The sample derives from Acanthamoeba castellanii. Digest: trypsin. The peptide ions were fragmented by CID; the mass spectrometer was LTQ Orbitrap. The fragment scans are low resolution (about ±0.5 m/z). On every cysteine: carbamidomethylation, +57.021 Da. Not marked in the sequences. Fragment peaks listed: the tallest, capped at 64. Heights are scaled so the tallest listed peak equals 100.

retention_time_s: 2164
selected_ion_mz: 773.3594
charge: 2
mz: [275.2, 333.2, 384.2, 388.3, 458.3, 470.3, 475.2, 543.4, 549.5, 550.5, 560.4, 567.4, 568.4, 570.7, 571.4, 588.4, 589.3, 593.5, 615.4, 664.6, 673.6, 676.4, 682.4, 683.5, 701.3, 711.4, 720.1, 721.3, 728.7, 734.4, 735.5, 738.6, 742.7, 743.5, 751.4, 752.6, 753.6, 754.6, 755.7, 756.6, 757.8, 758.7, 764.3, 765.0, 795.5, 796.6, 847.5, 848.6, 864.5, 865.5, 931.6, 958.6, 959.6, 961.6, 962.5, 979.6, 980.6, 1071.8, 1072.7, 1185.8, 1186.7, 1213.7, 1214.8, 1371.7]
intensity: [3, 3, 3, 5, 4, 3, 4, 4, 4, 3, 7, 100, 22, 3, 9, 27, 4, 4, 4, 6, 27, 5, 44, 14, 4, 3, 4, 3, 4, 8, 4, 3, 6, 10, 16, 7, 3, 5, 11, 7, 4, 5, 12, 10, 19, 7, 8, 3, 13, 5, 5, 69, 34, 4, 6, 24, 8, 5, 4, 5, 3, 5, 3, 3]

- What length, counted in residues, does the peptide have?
  Length: 13 residues.

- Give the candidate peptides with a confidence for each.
  AECNIYLDPHSAR
Confidence in the match: confident, 99%

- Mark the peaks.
  567.4: y(5)+
958.6: y(8)+
682.4: y(6)+
959.6: y(8)+ 13C
673.6: y(11)++
588.4: b(5)+
979.6: b(8)+
568.4: y(5)+ 13C
795.5: y(7)+
751.4: b(6)+
683.5: y(6)+ 13C
864.5: b(7)+
764.3: parent-H2O++
571.4: b(5)-NH3+
847.5: b(7)-NH3+
980.6: b(8)+ 13C
734.4: b(6)-NH3+
560.4: a(5)+
796.6: y(7)+ 13C
752.6: b(6)+ 13C
962.5: b(8)-NH3+
1185.8: y(10)+
1071.8: y(9)+
1213.7: b(10)+
865.5: b(7)+ 13C
735.5: b(6)-NH3+ 13C
475.2: b(4)+
549.5: y(5)-H2O+
589.3: b(5)+ 13C
1072.7: y(9)+ 13C
961.6: b(8)-H2O+
458.3: b(4)-NH3+
593.5: y(10)++
1186.7: y(10)+ 13C
1214.8: b(10)+ 13C
1371.7: b(12)+
470.3: y(4)+
848.6: b(7)-NH3+ 13C

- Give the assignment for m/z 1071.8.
  Ion: y(9)+. m/z: 1071.8. Corresponds to the last 9 residues (IYLDPHSAR), charge 1+.